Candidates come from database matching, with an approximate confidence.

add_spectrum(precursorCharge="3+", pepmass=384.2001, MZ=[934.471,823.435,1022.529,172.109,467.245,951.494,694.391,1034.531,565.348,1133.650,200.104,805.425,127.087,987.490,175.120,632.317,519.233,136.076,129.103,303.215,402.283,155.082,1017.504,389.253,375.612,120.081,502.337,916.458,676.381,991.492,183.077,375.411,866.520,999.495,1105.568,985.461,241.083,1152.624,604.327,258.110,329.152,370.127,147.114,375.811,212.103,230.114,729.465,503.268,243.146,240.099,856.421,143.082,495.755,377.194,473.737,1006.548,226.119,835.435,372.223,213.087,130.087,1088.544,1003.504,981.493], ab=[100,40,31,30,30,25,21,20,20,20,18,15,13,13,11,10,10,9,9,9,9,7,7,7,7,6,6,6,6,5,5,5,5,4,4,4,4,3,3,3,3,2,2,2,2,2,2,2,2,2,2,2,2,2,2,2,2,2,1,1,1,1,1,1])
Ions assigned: y1 = 175.120, y2 = 303.215, y3 = 402.283, y4 = 565.348, y5 = 694.391, y6 = 823.435, y7 = 951.494, y8 = 1022.529, b2 = 200.104, y5-H2O = 676.381, y6-H2O = 805.425, y7-NH3 = 934.471, y7-H2O 2+ = 467.245, a2 = 172.109, int. QE-CO = 230.114, int. QE-H2O = 240.099, int. QE = 258.110, imm Y = 136.076
Candidate: [Carbamidomethyl]-AAQEEYVKR - good, 85%
Calculated monoisotopic mass: 1149.5778 Da; Cleavages seen: 8 of 8; Taxon: Homo sapiens; Order taken from the database: none

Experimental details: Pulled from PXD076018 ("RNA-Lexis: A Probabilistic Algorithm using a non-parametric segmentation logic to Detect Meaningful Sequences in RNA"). The material is from Homo sapiens. The sample was digested using trypsin. Note that the instrument was Orbitrap Exploris 480. The software merged each recognised isotope cluster into one peak at charge 1.